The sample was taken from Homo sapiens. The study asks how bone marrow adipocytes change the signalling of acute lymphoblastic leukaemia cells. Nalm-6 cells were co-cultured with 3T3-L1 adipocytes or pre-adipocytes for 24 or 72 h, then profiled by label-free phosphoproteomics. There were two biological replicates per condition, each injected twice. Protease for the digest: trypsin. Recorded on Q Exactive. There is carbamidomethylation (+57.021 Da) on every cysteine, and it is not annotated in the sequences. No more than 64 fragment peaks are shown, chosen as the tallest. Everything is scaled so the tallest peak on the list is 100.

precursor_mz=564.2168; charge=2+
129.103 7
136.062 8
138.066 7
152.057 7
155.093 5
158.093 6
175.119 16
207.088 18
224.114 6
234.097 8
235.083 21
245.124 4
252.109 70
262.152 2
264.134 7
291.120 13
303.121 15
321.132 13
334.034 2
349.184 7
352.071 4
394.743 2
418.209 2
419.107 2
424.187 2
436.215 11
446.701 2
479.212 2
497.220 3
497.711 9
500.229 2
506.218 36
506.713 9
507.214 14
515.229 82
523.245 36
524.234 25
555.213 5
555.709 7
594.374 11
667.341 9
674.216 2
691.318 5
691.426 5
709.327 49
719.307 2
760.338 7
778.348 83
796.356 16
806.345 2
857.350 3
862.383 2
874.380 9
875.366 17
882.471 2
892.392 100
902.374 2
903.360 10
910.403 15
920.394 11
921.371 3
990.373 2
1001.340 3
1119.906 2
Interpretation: HNS(ph)WSSSSR
ID confidence: confident
Mods: phosphorylation on S3
Calculated mass: 1126.4193 Da
Precursor mass error: -0.2 ppm
Intensity explained: 68%
Cleavages seen: 8 of 8
Protein: Enhancer of mRNA-decapping protein 3 (EDC3, Q96F86)
Location: 159-167
Protein's organism: Homo sapiens
What each peak is: {"892.392": "y8-H3PO4", "778.348": "y7-H3PO4", "515.229": "parent-H3PO4²⁺", "252.109": "b2", "709.327": "y6", "506.218": "y5-NH3", "523.245": "y5", "235.083": "b2-NH3", "175.119": "y1", "507.214": "b4-H3PO4", "321.132": "b3-H3PO4", "436.215": "y4", "234.097": "b2-H2O", "555.709": "parent-NH3²⁺", "349.184": "y3", "158.093": "y1-NH3", "224.114": "a2", "555.213": "parent-H2O²⁺", "691.318": "y6-H2O", "245.124": "y2-NH3", "262.152": "y2", "990.373": "y8", "419.107": "b3", "446.701": "y8-H3PO4²⁺", "674.216": "b5-H2O", "418.209": "y4-H2O"}